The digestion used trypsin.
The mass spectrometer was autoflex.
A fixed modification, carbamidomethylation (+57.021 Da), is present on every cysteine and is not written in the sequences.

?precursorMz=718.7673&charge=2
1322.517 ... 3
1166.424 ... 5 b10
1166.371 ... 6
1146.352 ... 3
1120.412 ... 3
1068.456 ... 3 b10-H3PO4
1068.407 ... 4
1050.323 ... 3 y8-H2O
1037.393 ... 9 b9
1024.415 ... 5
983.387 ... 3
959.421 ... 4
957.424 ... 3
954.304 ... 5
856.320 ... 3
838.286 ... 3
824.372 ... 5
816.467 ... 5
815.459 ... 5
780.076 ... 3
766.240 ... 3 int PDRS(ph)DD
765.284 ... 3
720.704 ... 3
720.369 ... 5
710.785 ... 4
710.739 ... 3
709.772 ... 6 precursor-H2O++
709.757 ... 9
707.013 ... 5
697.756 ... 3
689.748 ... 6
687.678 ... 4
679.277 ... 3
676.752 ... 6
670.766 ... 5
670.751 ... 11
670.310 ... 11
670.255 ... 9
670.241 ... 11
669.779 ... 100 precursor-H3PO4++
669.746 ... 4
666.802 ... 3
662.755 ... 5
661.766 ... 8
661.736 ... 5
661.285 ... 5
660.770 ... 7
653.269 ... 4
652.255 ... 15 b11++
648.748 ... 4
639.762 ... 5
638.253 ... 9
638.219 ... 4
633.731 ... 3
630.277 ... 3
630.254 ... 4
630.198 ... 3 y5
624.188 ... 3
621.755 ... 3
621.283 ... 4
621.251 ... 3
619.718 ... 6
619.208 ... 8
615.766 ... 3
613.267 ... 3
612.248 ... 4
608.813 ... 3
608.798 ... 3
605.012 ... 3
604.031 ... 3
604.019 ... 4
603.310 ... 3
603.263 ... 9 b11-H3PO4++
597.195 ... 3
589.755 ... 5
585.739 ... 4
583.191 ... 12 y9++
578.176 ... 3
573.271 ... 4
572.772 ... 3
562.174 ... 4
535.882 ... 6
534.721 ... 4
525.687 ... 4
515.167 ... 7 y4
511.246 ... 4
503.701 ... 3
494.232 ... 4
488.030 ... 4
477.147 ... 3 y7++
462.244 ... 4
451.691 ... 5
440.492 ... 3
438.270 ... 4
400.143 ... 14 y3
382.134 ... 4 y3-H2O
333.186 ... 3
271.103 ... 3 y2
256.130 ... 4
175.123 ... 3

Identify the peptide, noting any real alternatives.
1) SLAPDRS(ph)DDEHD (0.95)

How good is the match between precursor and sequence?
-3.6 ppm, based on a calculated m/z of 718.7699.

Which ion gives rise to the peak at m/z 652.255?
That peak, m/z 652.255, is b11++: the first 11 residues (SLAPDRSDDEH), charge 2+.